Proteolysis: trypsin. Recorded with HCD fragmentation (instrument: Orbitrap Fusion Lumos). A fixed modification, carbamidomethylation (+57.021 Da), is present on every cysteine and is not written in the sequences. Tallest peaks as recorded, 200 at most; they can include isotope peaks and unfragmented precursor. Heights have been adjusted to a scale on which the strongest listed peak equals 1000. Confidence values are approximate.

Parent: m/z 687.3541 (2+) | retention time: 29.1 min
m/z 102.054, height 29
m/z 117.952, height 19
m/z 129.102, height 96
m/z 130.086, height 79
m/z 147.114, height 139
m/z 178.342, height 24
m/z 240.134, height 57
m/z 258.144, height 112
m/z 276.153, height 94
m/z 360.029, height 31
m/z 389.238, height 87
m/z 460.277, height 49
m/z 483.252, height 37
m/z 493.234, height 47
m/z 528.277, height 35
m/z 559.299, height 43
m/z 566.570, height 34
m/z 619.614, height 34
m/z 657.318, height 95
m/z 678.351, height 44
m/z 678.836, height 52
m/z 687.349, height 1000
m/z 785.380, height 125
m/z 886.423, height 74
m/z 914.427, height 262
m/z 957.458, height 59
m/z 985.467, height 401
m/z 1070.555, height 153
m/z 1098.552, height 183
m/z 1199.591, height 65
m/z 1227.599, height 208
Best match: RLEEEQEALEK
Reliability: 0.99
Modified residues: none
Chemical formula: C57H96N16O23
Monoisotopic mass: 1372.6834 Da
Mass error: +7.4 ppm
Bond coverage: 7 of 10
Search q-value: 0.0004
Observed mass: 1372.694 Da
Stretches of unproven order: R1-E4
Ions assigned: 102.054 imm. E, 129.102 y1-18, 130.086 y1-17, 147.114 y1, 258.144 y2-18, 276.153 y2, 389.238 y3, 460.277 y4, 493.234 b8^2, 528.277 b4, 657.318 b5, 678.351 precursor-18^2, 678.836 precursor-17^2, 687.349 precursor^2, 785.380 b6, 886.423 a7, 914.427 b7, 957.458 y8-18, 985.467 b8, 1070.555 a9, 1098.552 b9, 1199.591 y10-18, 1227.599 b10